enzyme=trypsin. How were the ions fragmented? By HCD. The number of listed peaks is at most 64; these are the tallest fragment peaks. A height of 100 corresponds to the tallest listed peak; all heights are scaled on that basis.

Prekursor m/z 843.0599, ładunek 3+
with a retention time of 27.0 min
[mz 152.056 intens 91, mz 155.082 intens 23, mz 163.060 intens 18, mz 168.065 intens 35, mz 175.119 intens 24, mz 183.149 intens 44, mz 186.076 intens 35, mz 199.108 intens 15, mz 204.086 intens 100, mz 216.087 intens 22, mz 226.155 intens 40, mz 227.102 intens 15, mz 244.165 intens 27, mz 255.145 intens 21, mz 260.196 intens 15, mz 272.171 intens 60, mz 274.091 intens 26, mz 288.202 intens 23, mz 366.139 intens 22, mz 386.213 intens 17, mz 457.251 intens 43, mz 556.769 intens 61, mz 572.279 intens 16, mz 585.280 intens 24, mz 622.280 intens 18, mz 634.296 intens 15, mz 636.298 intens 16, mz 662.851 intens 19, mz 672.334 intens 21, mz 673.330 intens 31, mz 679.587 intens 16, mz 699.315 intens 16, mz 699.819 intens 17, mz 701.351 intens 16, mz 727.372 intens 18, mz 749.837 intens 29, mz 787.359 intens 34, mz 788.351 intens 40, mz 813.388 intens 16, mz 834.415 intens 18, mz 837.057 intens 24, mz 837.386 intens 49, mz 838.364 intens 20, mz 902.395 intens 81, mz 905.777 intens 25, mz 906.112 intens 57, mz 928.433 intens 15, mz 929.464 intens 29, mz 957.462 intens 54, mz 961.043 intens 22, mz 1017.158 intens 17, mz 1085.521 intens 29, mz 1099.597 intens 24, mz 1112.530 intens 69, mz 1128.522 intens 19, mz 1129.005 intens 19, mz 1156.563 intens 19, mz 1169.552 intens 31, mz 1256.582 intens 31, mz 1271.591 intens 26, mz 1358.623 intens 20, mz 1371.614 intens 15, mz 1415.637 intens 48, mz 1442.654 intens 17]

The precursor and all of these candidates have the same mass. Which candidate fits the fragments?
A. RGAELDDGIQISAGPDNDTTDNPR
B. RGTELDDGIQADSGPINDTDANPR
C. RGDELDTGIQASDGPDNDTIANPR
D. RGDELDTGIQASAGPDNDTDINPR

Candidate B. Matched fragment ions of the b and y series: 4 for A, 26 for B, 17 for C and 10 for D.

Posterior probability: 0.99
Marked peaks:
175.119 y1
272.171 y2
386.213 y3
457.251 y4
572.279 y5
673.330 y6
788.351 y7
902.395 y8
1112.530 y10
556.769 y10++
1169.552 y11
585.280 y11++
1256.582 y12
1371.614 y13
1442.654 y14
928.433 y18++
672.334 b6
787.359 b7
957.462 b9
1085.521 b10
1156.563 b11
1271.591 b12
636.298 b12++
1358.623 b13
1415.637 b14
813.388 b16++
255.145 y2-NH3
699.315 b14-H2O++
699.819 b14-NH3++
929.464 a9
837.057 precursor-H2O+++
837.386 precursor-NH3+++
155.082 internal GP